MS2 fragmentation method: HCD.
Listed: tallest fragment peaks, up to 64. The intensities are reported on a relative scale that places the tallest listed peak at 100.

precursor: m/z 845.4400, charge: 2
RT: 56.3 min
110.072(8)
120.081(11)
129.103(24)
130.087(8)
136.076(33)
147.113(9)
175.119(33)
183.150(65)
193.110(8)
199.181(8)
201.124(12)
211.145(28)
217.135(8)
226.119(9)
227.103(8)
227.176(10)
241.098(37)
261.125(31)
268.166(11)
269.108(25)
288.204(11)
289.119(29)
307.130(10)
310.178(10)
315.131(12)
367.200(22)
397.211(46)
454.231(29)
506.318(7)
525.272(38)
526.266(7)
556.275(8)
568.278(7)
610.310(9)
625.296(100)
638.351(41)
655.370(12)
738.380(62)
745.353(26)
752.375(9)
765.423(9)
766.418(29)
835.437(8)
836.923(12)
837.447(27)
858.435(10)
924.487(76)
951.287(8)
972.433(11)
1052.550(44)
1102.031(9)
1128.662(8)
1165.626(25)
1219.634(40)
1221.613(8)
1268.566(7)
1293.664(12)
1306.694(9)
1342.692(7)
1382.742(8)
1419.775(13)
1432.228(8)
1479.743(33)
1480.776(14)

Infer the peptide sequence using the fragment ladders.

Precursor m/z 845.4400 at 2+ works out to 1688.865 Da neutral mass.

Reading the y ions from the C-terminus, with water plus a proton (19.018) as the start:
y1 147.113: +128.095 = K
y2 310.178: +163.065 = Y
y3 367.200: +57.022 = G
y4 454.231: +87.031 = S
y5 568.278: +114.047 = N
y6 625.296: +57.018 = G
y7 738.380: +113.084 = L/I
y8 837.447: +99.067 = V
y9 924.487: +87.040 = S
y10 1052.550: +128.063 = Q
y11 1165.626: +113.076 = L/I
y ion 1479.743: +314.117 = a gap, not read here
What is left from the last y ion to MH+: 210.13 = a gap, perhaps L/I + P

With a proton (1.007) as the starting point, the b ladder from the N-terminus reads:
b2 211.145: +210.138 = a gap, perhaps L/I + P
b3 268.166: +57.021 = G
b4 397.211: +129.045 = E
b5 525.272: +128.061 = Q
b6 638.351: +113.079 = L/I
b7 766.418: +128.067 = Q

Together the steps give [gap 210.138]GEQLQSVLGNSGYK, with each open stretch written as its mass. Leu and Ile weigh the same, so both are written L.

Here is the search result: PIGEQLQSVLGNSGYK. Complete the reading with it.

PI weighs 210.137, for the gap of 210.138.
Whole peptide: calculated 1688.873 Da, measured 1688.865.

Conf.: fairly high, 90%
Peaks accounted for: 147.113 y(1), 310.178 y(2), 367.200 y(3), 454.231 y(4), 568.278 y(5), 625.296 y(6), 738.380 y(7), 837.447 y(8), 924.487 y(9), 1052.550 y(10), 1165.626 y(11), 1293.664 y(12), 1479.743 y(14), 211.145 b(2), 268.166 b(3), 397.211 b(4), 525.272 b(5), 638.351 b(6), 766.418 b(7), 129.103 y(1)-H2O, 130.087 y(1)-NH3, 835.437 b(8)-H2O, 1219.634 b(12)-NH3, 183.150 a(2), 836.923 precursor-NH3++, 315.131 int(GEQ), 136.076 Y immonium